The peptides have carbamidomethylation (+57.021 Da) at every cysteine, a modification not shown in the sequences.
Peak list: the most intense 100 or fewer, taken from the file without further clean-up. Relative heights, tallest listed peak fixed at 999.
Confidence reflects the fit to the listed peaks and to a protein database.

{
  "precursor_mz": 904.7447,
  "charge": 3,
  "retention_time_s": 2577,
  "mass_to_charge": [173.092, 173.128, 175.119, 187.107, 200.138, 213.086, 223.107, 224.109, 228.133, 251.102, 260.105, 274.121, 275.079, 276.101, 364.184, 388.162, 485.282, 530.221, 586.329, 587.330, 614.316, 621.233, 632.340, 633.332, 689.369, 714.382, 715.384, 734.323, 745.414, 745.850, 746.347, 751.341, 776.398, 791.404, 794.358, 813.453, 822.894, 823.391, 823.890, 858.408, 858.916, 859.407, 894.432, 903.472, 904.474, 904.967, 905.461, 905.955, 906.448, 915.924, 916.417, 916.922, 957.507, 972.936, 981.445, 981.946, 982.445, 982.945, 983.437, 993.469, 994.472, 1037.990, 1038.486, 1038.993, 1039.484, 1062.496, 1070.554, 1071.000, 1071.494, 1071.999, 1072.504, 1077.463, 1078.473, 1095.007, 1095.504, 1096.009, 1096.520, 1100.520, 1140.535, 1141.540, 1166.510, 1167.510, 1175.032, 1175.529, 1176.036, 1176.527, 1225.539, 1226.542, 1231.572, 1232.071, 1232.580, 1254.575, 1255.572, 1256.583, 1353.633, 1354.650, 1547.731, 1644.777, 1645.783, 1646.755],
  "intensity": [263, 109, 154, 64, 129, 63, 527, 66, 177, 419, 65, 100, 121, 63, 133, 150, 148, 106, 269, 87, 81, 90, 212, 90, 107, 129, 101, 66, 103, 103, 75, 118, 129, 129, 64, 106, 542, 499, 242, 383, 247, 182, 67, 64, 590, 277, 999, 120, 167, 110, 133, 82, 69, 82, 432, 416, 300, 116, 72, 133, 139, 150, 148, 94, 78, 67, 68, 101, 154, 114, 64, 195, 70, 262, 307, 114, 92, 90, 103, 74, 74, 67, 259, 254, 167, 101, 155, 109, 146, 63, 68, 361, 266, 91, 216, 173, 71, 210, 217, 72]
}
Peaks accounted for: 175.119 y1 +R | 791.404 y7 | 906.448 y8 +D | 993.469 y9 +S | 1140.535 y10 +F | 1254.575 y11 +N | 1353.633 y12 +V | 745.850 y13 2+ +H | 1547.731 y14 +G | 1644.777 y15 +P | 822.894 y15 2+ | 858.408 y16 2+ +A | 915.924 y17 2+ +D | 981.445 y18 2+ +M | 1037.990 y19 2+ +I | 1095.007 y20 2+ +N | 1175.032 y21 2+ +C | 1231.572 y22 2+ +L | 251.102 b2 +SY | 364.184 b3 +L | 751.341 b6 +CNI | 972.936 y18-NH3 2+ | 1166.510 y21-NH3 2+ | 621.233 b5-NH3 | 734.323 b6-NH3 | 223.107 a2 | 173.092 internal-TA | 200.138 internal-NI-CO | 228.133 internal-NI | 274.121 internal-LC | 275.079 internal-CN | 388.162 internal-LCN | 224.109 a2 isotope | 746.347 y13 2+ isotope | 823.391 y15 2+ isotope | 823.890 y15 2+ 2nd isotope | 858.916 y16 2+ isotope | 916.417 y17 2+ isotope | 916.922 y17 2+ 2nd isotope | 981.946 y18 2+ isotope | 982.445 y18 2+ 2nd isotope | 982.945 y18 2+ 3rd isotope | 994.472 y9 isotope | 1038.486 y19 2+ isotope | 1038.993 y19 2+ 2nd isotope | 1095.504 y20 2+ isotope | 1096.009 y20 2+ 2nd isotope | 1096.520 y20 2+ 3rd isotope | 1141.540 y10 isotope | 1175.529 y21 2+ isotope | 1176.036 y21 2+ 2nd isotope | 1232.071 y22 2+ isotope | 1232.580 y22 2+ 2nd isotope | 1255.572 y11 isotope | 1256.583 y11 2nd isotope | 1645.783 y15 isotope
Possible identities: {"SYLCNIMDAPGHVNFSDEMTAALR": "confident, 99%"}
Chemical formula: C115H178N32O38S3; Explained intensity: 63%; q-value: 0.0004; Order taken from the database: S1-Y2, E18-L23

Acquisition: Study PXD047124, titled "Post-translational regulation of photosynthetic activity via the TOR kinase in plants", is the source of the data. The analysed material came from Nicotiana benthamiana. Sample conditions: material: leaf; treatment: AZD-8055 (TOR inhibitor); dose: 10 µM. Digestion protease: trypsin. Measured on Q Exactive (HCD).